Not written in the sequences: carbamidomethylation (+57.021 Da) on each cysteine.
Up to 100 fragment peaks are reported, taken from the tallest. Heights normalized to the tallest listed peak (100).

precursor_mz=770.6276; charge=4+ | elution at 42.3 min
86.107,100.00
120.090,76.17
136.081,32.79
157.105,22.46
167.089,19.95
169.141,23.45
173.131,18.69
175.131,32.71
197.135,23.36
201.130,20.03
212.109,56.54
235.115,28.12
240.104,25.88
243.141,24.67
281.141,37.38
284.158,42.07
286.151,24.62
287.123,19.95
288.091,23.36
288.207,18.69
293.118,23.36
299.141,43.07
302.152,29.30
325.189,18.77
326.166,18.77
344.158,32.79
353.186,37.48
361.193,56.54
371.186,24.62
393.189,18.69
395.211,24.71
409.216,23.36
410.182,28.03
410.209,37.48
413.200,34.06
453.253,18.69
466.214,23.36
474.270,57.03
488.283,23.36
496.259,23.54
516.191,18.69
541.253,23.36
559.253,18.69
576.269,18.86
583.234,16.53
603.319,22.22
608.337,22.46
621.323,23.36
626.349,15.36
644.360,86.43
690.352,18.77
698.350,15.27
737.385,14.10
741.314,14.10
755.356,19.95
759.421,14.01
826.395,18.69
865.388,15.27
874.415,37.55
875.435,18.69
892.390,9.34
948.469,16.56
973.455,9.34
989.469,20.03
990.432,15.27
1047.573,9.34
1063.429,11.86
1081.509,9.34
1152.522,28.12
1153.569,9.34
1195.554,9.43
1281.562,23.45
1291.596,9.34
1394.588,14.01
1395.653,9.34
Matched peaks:
y6: 644.360
y4: 474.270
y8: 874.415
b3-H2O: 353.186
b4-H2O: 410.209
y3-NH3: 344.158
internal LGM: 302.152
y10: 1152.522
y2-H2O: 286.151
b3: 371.186
y11: 1281.562
b5-H2O: 541.253
internal PNSPVI: 608.337
y9: 989.469
b5: 559.253
Plausible peptides: {"EQLGMLATFISPNSPVIEYDDDGLIGER": "about even, 45%", "EQLGMLTAFISPNSPVIEYDDDGLIGER": "about even, 45%"}
More than one peptide fits the precursor and some of the fragments.
Measured neutral mass: 3078.481 Da

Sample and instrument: Experimental condition: organism: Helicobacter pylori. Digestion was done with trypsin.